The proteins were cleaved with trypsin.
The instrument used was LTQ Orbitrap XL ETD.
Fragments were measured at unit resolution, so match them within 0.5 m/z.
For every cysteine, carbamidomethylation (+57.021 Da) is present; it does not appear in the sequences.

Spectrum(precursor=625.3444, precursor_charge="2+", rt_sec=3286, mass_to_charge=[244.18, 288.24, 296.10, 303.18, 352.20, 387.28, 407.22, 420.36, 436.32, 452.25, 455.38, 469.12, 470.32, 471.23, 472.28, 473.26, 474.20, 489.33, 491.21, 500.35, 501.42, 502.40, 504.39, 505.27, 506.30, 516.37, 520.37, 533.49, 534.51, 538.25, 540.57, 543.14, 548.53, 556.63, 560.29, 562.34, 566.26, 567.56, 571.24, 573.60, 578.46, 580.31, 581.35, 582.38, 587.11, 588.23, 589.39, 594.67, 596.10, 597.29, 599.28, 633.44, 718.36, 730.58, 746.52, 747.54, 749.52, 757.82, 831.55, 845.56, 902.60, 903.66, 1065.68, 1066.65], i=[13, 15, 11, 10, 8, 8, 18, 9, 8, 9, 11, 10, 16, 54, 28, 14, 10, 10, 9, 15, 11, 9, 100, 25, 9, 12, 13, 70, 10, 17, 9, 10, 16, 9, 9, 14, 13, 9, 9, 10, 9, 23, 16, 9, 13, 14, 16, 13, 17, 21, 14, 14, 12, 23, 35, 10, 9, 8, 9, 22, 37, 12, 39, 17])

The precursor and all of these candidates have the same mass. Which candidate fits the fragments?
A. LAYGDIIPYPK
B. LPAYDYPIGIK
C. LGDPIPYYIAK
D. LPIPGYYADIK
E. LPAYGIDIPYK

A, that is, LAYGDIIPYPK. Match counts for b and y ions: 11 for A, 2 for B, 1 for C, 1 for D and 4 for E.

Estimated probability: 0.99
Interpreted peaks:
244.18,y2+
387.28,b4-H2O+
407.22,y3+
504.39,y4+
505.27,y4+ isotope
520.37,b5+
533.49,y9++
633.44,b6+
730.58,y6+
746.52,b7+
747.54,b7+ isotope
845.56,y7+
902.60,y8+
903.66,y8+ isotope
1065.68,y9+
1066.65,y9+ isotope